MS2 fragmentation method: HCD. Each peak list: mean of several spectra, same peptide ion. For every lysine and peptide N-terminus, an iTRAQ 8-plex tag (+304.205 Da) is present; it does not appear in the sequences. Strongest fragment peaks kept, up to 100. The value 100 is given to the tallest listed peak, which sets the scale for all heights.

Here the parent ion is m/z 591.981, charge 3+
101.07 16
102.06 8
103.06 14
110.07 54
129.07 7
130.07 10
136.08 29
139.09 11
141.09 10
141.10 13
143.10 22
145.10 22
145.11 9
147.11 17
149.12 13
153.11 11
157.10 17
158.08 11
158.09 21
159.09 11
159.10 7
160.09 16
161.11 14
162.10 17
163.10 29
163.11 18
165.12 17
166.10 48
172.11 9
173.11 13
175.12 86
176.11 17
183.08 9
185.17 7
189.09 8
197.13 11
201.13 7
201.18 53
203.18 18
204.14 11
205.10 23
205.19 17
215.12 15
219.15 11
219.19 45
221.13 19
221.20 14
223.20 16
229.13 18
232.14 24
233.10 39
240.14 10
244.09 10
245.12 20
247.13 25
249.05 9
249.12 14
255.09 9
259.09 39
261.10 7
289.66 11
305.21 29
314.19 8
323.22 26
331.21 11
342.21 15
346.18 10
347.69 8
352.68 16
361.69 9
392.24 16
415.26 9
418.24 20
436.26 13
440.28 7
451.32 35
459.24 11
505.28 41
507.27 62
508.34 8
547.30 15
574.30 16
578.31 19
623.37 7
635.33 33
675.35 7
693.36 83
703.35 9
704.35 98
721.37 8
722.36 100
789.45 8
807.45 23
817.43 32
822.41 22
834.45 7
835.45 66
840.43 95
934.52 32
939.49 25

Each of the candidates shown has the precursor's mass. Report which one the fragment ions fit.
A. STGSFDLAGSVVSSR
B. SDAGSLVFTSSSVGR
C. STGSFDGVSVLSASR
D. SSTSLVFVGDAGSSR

Answer: B
Matched b and y ions: 4 for A, 15 for B, 2 for C and 2 for D.

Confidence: confident
Interpreted peaks: internal AG-CO = 101.07; internal AG = 129.07; internal VG = 157.10; y1-NH3 = 158.09; y1 = 175.12; internal TS = 189.09; internal SL = 201.13; y2-NH3 = 215.12; internal FT-CO = 221.13; y2 = 232.14; internal DAG = 244.09; internal FT = 249.12; tag ion = 305.21; y3-NH3 = 314.19; y3 = 331.21; b1 = 392.24; y4 = 418.24; y5 = 505.28; b2 = 507.27; y6-H2O = 574.30; b3 = 578.31; b4 = 635.33; y7-H2O = 675.35; y7 = 693.36; b5-H2O = 704.35; b5 = 722.36; a6 = 807.45; b6-H2O = 817.43; y8-H2O = 822.41; b6 = 835.45; y8 = 840.43; b7 = 934.52; y9 = 939.49